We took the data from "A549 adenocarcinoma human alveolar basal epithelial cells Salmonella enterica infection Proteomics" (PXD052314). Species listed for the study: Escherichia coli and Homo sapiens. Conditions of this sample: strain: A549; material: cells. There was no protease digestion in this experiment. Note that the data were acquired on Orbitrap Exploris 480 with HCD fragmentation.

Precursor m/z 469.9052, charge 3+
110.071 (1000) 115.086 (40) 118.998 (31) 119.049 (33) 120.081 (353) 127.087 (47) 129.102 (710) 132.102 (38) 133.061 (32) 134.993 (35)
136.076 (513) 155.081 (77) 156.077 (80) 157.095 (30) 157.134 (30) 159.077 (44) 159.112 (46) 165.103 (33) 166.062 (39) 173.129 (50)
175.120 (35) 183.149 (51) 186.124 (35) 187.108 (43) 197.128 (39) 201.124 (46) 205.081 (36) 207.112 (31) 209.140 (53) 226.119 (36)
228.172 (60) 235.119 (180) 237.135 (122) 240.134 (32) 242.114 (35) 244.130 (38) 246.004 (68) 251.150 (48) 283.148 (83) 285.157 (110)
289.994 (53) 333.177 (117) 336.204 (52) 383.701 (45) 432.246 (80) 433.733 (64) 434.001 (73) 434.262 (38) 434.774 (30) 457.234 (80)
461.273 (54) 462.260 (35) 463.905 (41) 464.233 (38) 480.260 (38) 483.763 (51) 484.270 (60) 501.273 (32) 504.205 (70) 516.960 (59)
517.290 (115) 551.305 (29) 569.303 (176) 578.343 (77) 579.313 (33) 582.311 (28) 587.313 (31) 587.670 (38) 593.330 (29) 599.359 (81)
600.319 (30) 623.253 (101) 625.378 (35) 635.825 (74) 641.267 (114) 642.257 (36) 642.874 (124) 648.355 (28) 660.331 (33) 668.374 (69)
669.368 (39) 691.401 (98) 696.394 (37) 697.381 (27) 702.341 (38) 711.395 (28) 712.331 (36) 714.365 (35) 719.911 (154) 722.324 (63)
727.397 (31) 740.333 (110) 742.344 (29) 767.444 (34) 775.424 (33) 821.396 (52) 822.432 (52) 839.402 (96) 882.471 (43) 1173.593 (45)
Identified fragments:
y2 +DA 205.081
y3 +K 333.177
y4 +V 432.246
y5 +H 569.303
y5++ 285.157
y6 +V 668.374
y7 +V 767.444
y8 +D 882.471
y11 +GSF 1173.593
y12++ +P 635.825
b2 +HP 235.119
b6 641.267
b7 +V 740.333
b8 +V 839.402
b6-H2O 623.253
b7-H2O 722.324
b8-H2O 821.396
parent-H2O+++ 463.905
parent-NH3+++ 464.233
int PGS 242.114
int VVH 336.204
int HVKD 480.260
imm. H 110.071
imm. F 120.081
Sequence: HPGSFDVVHVKDA
Confidence in the match: secure
Precursor mass error: -0.3 ppm
Measured neutral mass: 1406.694 Da